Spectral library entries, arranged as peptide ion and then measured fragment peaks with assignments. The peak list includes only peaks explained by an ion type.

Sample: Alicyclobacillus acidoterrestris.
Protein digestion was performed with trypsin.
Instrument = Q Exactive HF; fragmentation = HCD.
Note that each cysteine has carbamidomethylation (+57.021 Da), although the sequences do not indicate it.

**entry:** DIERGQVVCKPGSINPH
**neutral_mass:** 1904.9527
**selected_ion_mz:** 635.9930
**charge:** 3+
mz INTENSITY annotation
110.071 30 imm H
133.043 9 imm C(cam)
156.077 23 y1+
201.123 17 a2+
235.119 20 y2-H2O+
253.129 46 y2+
361.185 18 y7++
367.172 10 y3+
469.240 21 int(PGSIN)
624.310 12 y6+
630.318 12 precursor-NH3+++
699.345 25 b6+
721.362 100 y7+
770.414 19 a7+
798.410 56 b7+
827.424 18 b15++
869.487 35 a8+
897.479 67 b8+
1009.486 11 y9+
1029.512 16 a9+
1057.509 41 b9+
1185.603 19 b10+
Estimated confidence: 99%

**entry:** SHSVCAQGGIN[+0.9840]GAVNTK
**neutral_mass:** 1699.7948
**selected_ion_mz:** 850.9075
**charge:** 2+
mz INTENSITY annotation
110.071 7 imm H
129.102 10 y1-H2O+
147.113 8 y1+
197.103 10 a2+
225.098 100 b2+
248.161 14 y2+
294.119 19 b3-H2O+
312.130 22 b3+
345.176 6 y3-NH3+
362.203 22 y3+
383.203 7 a4+
393.188 21 b4-H2O+
411.197 7 b4+
461.272 9 y4+
571.230 16 b5+
589.330 39 y6+
642.267 11 b6+
704.357 47 y7+
742.335 6 a7+
752.317 6 b7-H2O+
770.327 10 b7+
841.898 6 precursor-H2O++
842.405 10 precursor-H2O++ isotope
874.463 14 y9+
884.367 15 b9+
931.483 28 y10+
997.452 18 b10+
1042.517 9 y11-NH3+
1059.542 14 y11+
1130.580 22 y12+
1169.509 6 b12+
1240.537 12 b13+
1290.601 25 y13+
1339.607 12 b14+
1389.689 17 y14+
1476.701 30 y15+
Estimated confidence: 99%